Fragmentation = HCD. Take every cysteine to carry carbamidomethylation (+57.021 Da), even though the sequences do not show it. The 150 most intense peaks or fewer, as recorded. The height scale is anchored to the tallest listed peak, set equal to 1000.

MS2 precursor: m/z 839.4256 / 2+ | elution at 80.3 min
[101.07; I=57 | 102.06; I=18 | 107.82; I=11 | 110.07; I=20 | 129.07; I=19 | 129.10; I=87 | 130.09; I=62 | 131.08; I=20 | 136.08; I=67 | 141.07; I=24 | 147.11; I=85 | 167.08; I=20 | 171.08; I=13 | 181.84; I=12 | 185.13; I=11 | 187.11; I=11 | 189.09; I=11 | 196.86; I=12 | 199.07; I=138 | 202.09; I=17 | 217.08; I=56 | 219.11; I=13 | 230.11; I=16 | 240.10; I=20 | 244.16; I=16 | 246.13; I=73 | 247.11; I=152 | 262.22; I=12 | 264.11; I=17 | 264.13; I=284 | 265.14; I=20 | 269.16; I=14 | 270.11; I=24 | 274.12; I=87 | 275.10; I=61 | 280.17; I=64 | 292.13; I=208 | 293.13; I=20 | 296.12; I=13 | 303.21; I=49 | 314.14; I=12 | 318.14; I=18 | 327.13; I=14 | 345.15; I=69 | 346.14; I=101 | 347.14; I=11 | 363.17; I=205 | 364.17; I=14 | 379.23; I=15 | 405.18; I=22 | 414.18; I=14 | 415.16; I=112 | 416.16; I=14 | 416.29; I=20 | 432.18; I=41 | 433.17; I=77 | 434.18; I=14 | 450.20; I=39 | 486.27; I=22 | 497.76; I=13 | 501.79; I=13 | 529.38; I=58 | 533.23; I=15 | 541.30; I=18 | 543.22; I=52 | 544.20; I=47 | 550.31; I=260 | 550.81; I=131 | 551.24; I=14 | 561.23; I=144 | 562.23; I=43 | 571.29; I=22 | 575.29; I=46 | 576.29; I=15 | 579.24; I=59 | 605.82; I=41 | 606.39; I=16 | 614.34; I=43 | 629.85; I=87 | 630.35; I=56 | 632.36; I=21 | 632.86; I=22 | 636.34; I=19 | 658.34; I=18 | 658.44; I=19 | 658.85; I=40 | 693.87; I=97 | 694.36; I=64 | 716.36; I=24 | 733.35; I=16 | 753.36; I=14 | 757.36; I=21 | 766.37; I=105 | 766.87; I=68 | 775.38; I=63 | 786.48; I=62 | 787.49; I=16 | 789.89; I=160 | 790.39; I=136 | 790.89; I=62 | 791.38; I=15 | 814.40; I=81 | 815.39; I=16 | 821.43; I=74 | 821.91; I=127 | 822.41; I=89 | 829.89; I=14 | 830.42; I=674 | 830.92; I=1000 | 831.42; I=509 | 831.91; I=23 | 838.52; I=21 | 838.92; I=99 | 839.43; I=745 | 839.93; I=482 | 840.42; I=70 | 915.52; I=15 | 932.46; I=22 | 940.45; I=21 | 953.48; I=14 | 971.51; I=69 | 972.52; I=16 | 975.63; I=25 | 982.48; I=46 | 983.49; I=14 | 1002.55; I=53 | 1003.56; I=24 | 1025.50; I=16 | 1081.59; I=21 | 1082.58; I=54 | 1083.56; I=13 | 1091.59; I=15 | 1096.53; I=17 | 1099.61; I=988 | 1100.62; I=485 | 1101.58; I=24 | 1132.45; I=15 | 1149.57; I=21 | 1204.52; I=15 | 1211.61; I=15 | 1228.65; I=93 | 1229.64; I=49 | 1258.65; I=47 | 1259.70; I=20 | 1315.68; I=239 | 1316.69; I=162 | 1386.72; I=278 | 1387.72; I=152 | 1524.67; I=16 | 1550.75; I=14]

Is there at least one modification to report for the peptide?
No modification to report.

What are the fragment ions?
| m/z | ion |
|---|---|
| 830.92 | precursor-17^2 |
| 1099.61 | y9 |
| 839.43 | precursor^2 |
| 830.42 | precursor-18^2 |
| 831.42 | precursor-17^2 13C |
| 1100.62 | y9 13C |
| 839.93 | precursor^2 13C |
| 264.13 | a2 |
| 1386.72 | y12 |
| 550.31 | y9^2 |
| 1315.68 | y11 |
| 292.13 | b2 |
| 363.17 | b3 |
| 1316.69 | y11 13C |
| 1387.72 | y12 13C |
| 561.23 | b5-18 |
| 199.07 | internal SE-18 |
| 550.81 | y9^2 13C |
| 766.37 | b13^2 |
| 346.14 | b3-17 |
| 693.87 | y12^2 |
| 1228.65 | y10 |
| 274.12 | b2-18 |
| 129.10 | y1-18 |
| 147.11 | y1 |
| 433.17 | b4-17 |
| 345.15 | b3-18 |
| 766.87 | b13^2 13C |
| 136.08 | Imm-Y |
| 786.48 | y6 |
| 130.09 | y1-17 |
| 275.10 | b2-17 |
| 579.24 | b5 |
| 529.38 | y4 |
| 101.07 | a1 |
| 217.08 | internal SE |
| 1082.58 | y9-17 |
| 1002.55 | y8 |
| 303.21 | y2 |
| 562.23 | b5-18 13C |
| 432.18 | b4-18 |
| 605.82 | y10-18^2 |
| 450.20 | b4 |
| 831.91 | precursor-17^2 13C2 |
| 1081.59 | y9-18 |
| 757.36 | b13-18^2 |
| 293.13 | b2 13C |
| 416.29 | y3 |
| 265.14 | a2 13C |
| 102.06 | Imm-E |
| 541.30 | y9-18^2 |
| 658.34 | y11^2 |
| 1211.61 | y10-17 |
| 915.52 | y7 |
| 1132.45 | b10-17 |
| 364.17 | b3 13C |
| 434.18 | b4-17 13C |
| 501.79 | y8^2 |
| 296.12 | internal SEP-18 |
| 314.14 | internal SEP |
| 347.14 | b3-17 13C |
| 189.09 | internal SE-28 |

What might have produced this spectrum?
QYASEPSEQELLRK, probability 99%

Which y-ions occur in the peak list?
y1, y2, y3, y4, y6, y7, y8, y9, y10, y11 and y12.